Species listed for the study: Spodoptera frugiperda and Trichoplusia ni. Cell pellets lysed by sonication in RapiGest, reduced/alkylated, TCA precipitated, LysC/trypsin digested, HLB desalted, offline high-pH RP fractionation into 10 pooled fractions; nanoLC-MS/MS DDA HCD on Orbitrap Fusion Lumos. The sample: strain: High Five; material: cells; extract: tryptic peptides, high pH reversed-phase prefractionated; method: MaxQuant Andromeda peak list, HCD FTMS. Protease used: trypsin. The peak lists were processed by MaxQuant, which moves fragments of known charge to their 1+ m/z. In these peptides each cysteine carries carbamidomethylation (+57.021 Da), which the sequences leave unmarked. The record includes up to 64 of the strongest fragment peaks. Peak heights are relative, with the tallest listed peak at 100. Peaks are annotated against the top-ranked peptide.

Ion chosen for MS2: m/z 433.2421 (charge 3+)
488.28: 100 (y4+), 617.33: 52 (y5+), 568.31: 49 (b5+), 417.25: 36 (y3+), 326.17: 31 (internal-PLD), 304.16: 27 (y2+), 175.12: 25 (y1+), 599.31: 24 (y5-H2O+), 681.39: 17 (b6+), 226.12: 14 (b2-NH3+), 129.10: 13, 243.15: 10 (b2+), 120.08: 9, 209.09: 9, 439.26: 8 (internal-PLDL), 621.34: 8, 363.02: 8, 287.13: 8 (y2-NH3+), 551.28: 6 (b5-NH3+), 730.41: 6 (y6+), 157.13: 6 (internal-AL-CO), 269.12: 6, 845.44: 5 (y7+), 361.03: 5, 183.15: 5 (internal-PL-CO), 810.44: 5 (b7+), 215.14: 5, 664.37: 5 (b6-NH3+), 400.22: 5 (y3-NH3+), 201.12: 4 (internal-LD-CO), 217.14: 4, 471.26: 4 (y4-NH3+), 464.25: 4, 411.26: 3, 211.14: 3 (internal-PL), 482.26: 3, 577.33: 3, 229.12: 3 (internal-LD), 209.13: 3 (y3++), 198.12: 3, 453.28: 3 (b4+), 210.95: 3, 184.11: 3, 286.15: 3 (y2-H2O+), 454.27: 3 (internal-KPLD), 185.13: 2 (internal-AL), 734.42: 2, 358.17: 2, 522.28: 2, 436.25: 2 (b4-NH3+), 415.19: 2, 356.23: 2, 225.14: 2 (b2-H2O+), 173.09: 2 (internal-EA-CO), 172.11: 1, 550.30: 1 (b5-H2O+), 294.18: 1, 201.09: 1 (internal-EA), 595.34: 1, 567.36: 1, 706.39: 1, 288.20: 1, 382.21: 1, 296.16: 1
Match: NKPLDLEALER
Match confidence: very strong, 99%
Modifications: none; Formula: C56H96N16O19; Error: +0.5 ppm; Backbone bonds with an ion: 8 of 10; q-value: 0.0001; Neutral mass: 1296.704 Da